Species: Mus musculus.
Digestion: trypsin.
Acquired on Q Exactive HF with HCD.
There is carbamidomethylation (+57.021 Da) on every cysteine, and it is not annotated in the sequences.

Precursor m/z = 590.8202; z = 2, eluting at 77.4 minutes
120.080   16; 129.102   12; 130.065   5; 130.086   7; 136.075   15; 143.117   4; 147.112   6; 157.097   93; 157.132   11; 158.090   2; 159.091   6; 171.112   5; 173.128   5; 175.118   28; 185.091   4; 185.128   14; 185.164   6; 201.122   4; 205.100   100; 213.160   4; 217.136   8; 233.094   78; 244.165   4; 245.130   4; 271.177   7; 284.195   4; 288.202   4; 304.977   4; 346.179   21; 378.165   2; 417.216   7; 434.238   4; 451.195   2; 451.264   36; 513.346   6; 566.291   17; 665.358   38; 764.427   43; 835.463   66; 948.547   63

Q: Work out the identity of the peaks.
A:
175.118	y1
288.202	y2
451.264	y3
566.291	y4
665.358	y5
764.427	y6
835.463	y7
948.547	y8
233.094	b2
346.179	b3
417.216	b4
158.090	y1-NH3
271.177	y2-NH3
434.238	y3-NH3
205.100	a2
143.117	int(AV-CO)
157.132	int(LA-CO)
171.112	int(AV)
185.128	int(LA)
217.136	int(ML-CO)
245.130	int(ML)
284.195	int(LAV)
378.165	int(VDY)
136.075	immonium Y

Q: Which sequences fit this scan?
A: TMLAVVDYLR (99%)

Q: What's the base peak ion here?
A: The signal at m/z 205.100 corresponds to a2, namely the first 2 residues (TM), charge 1+, minus CO.

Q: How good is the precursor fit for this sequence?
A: Calculated m/z: 590.8234; error: -5.4 ppm.